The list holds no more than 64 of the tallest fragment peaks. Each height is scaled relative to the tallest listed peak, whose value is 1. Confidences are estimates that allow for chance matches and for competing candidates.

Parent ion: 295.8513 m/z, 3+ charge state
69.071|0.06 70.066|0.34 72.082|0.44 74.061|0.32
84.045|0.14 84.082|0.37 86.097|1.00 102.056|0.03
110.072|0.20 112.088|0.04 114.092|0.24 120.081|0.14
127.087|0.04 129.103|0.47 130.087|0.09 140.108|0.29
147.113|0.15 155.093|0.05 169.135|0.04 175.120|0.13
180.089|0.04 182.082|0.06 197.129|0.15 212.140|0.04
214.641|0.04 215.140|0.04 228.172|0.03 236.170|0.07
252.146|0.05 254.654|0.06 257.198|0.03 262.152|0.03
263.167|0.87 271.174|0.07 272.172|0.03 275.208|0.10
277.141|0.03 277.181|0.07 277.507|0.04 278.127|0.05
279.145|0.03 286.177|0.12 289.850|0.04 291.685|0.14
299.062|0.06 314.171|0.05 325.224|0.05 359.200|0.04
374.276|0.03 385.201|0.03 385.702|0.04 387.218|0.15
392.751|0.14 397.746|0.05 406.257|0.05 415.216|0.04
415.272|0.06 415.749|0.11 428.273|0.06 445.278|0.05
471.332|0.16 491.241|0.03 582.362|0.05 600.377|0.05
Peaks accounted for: imm(P) 70.066, imm(V) 72.082, y1(2+) 74.061, imm(E-H2O) 84.045, imm(K-NH3) 84.082, imm(E) 102.056, y1-H2O 129.103, y1-NH3 130.087, y1 147.113, y4(2+) 236.170, y2-H2O 257.198, y2 275.208, b2 286.177, p-H2O(3+) 289.850, y5-H2O(2+) 291.685, internal-PVK 325.224, y3 374.276, a3 387.218, y6(2+) 392.751, b3 415.216, y4 471.332, y5-H2O 582.362, y5 600.377
Proposed sequence: TK(+56.03)EPVKK (prob. 0.90)
Modified residues: propionylation on K2
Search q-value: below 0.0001
Protein match: Heterogeneous nuclear ribonucleoprotein D0 (HNRNPD, Q14103)
Protein positions: 177-183
Taxon: Homo sapiens

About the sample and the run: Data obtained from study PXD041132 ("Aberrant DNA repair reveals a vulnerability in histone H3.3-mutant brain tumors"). Material from Homo sapiens was analysed. Sample conditions: strain: U2OS; material: cells (histone gel bands from total extract). Enzyme: trypsin. The instrument in this experiment was Q Exactive HF; ions were fragmented by HCD.